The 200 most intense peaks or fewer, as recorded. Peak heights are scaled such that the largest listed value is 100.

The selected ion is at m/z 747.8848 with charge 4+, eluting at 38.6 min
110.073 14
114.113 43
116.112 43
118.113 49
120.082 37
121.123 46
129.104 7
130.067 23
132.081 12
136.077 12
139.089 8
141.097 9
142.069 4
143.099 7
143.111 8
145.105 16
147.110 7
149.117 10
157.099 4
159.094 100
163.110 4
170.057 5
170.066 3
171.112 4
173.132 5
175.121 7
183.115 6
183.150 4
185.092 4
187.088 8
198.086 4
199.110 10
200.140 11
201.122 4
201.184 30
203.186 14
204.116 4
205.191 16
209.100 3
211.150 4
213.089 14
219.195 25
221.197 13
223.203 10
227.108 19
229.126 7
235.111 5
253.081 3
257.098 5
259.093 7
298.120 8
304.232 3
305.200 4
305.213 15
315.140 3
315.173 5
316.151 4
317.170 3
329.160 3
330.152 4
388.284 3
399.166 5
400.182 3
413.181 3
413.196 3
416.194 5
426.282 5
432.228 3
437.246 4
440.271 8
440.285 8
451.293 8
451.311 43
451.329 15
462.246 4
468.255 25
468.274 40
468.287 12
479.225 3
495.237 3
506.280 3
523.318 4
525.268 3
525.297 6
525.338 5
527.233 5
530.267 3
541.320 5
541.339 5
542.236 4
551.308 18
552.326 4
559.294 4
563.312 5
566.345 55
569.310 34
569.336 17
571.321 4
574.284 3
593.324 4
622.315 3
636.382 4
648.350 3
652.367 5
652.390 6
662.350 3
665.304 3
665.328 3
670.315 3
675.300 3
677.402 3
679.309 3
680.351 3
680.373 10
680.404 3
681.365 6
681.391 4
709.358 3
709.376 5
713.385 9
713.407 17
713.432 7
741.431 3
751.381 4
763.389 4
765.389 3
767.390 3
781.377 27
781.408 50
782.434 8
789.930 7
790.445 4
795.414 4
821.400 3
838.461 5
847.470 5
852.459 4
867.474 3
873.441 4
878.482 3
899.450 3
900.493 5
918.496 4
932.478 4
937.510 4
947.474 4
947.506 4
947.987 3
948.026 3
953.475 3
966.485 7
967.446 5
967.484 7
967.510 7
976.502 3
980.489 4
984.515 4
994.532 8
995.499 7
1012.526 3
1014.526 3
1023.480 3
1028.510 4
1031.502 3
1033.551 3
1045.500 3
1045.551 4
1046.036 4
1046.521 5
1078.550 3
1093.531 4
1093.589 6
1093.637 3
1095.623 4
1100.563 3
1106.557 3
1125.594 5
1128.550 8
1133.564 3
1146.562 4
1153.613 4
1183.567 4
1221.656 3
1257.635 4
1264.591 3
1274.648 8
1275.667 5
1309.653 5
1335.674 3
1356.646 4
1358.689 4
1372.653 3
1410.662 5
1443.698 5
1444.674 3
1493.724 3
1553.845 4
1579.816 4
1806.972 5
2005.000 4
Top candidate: [iTRAQ8plex]-YTPDWQSLDSRPLPEWFDK[iTRAQ8plex] (99%)
Modifications: an iTRAQ 8-plex tag on the N-terminus and an iTRAQ 8-plex tag on K19; Molecular formula: C125[13C]14H202N32[15N]2O39; Precursor error: -5.9 ppm; Bond coverage: 10 of 18; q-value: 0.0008; Species: Felis catus; Measured neutral mass: 2987.510 Da
Matched peaks:
451.311: y1
566.345: y2
713.407: y3
1125.594: y6
789.930: y10^2
1806.972: y12
947.506: y13^2
468.274: b1
781.408: b4
967.484: b5
1410.662: b9
932.478: b13^2
1221.656: y7-NH3
2005.000: y14-NH3
551.308: b2-H2O
763.389: b4-H2O
440.285: a1
541.320: a2
316.151: internal SLD
399.166: internal PDW
413.181: internal PEW
136.077: immonium Y
159.094: immonium W
305.213: intact tag
114.113: reporter ion
116.112: reporter ion
118.113: reporter ion
121.123: reporter ion

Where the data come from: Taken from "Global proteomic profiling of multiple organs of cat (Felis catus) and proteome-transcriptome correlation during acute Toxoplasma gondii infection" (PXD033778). Species sampled: Felis catus. Tissue lysed in urea/thiourea, trypsin digestion, 8-plex iTRAQ labelling, SCX into 20 fractions, nanoLC on C18, TripleTOF 5600 data-dependent acquisition. Sample details: time: 7 days post-infection. The digest was prepared with trypsin. Spectrometer: TripleTOF 5600.